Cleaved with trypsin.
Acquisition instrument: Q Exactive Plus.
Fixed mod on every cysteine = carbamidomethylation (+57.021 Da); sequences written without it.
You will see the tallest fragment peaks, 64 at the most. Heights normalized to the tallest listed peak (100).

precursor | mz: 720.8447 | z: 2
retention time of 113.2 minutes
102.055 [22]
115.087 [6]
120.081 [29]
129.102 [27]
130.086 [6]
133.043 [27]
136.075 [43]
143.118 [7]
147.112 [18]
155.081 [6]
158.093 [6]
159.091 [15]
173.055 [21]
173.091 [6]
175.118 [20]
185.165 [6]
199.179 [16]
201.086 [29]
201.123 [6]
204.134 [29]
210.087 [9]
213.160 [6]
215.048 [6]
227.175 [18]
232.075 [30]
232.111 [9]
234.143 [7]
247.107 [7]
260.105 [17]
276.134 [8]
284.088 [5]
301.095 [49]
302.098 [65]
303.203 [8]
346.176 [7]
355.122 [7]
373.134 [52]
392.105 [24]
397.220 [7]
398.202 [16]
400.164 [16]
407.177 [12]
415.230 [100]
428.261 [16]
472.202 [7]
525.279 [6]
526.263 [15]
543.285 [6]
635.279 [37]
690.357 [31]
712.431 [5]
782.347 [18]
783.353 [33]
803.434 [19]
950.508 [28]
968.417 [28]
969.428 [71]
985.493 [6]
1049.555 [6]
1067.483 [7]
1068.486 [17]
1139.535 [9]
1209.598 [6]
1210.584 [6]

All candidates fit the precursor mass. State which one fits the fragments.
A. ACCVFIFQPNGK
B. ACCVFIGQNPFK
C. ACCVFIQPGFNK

Option: A; peptide: ACCVFIFQPNGK. Matched ions (b and y): 10 for A, 7 for B and 7 for C.

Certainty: 99%
Annotation: [(147.11, "y1"), (204.13, "y2"), (415.23, "y4"), (543.29, "y5"), (690.36, "y6"), (803.43, "y7"), (950.51, "y8"), (1209.60, "y10"), (232.08, "b2"), (392.11, "b3"), (129.10, "y1-H2O"), (130.09, "y1-NH3"), (397.22, "y4-H2O"), (398.20, "y4-NH3"), (526.26, "y5-NH3"), (120.08, "imm. F"), (133.04, "imm. C(cam)")]